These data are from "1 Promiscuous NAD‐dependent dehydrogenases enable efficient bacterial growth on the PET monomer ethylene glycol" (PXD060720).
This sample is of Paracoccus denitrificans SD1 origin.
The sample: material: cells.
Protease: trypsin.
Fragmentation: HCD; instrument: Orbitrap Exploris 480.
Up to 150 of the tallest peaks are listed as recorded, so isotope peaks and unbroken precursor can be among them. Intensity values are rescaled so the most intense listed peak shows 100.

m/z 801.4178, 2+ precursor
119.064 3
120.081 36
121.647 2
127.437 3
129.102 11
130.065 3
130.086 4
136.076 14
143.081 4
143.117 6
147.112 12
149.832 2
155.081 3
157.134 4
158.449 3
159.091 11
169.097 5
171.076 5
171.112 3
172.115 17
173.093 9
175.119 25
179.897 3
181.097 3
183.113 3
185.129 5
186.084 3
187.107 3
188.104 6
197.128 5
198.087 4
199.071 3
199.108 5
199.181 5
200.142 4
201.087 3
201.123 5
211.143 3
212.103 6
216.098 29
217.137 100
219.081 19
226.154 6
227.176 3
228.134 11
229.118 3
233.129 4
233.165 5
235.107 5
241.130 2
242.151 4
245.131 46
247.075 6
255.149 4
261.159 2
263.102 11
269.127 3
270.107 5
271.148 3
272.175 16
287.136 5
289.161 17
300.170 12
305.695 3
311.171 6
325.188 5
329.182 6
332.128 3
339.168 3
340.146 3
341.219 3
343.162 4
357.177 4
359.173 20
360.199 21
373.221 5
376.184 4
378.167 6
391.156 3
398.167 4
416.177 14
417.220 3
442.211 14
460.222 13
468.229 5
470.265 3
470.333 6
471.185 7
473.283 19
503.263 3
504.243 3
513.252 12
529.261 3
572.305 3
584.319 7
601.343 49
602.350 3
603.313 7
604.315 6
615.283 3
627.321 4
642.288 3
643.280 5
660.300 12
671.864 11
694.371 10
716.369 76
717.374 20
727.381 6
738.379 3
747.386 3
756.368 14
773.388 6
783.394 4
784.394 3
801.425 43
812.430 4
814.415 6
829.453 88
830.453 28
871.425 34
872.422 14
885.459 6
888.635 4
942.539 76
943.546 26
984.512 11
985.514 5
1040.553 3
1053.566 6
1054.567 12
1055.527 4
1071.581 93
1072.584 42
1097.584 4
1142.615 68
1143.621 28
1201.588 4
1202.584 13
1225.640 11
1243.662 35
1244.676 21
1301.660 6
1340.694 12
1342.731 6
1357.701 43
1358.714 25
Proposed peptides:
* MLNTAEILDQLANR [99%]
Modifications: none
Matched intensity: 67%
Protein's organism: Paracoccus denitrificans
Measured neutral mass: 1600.821 Da
Residues whose order the peaks leave open: M1-L2
Annotation:
int TA-H2O	155.081
int LA-CO	157.134
int TA	173.093
y1	175.119
int LA	185.129
int NT-CO	188.104
int NT-H2O	198.087
int IL-CO	199.181
int AE	201.087
int LD-CO	201.123
int NT	216.098
a2	217.137
int IL	227.176
int LN	228.134
int LD	229.118
int QL	242.151
b2	245.131
int NTA-H2O	269.127
int NTA	287.136
y2	289.161
int LNT-H2O	311.171
int LNT	329.182
int LDQ	357.177
b3	359.173
y3	360.199
int NTAE	416.177
b4-H2O	442.211
b4	460.222
y4	473.283
b5-H2O	513.252
y5-NH3	584.319
y5	601.343
y5 iso1	602.350
b6-H2O	642.288
b6-NH3	643.280
b6	660.300
y6	716.369
y6 iso1	717.374
y13-NH3++	727.381
b7-NH3	756.368
b7	773.388
y7-NH3	812.430
y7	829.453
y7 iso1	830.453
y8	942.539
y8 iso1	943.546
y9-H2O	1053.566
y9	1071.581
y9 iso1	1072.584
y10	1142.615
y10 iso1	1143.621
y11-H2O	1225.640
y11	1243.662
y11 iso1	1244.676
y12-NH3	1340.694
y12	1357.701
y12 iso1	1358.714
Another precursor seems to contribute: DFLQLLGPQDDIAR (2+), giving b2 263.102, b3 376.184, b4 504.243, y8 871.425, y9 984.512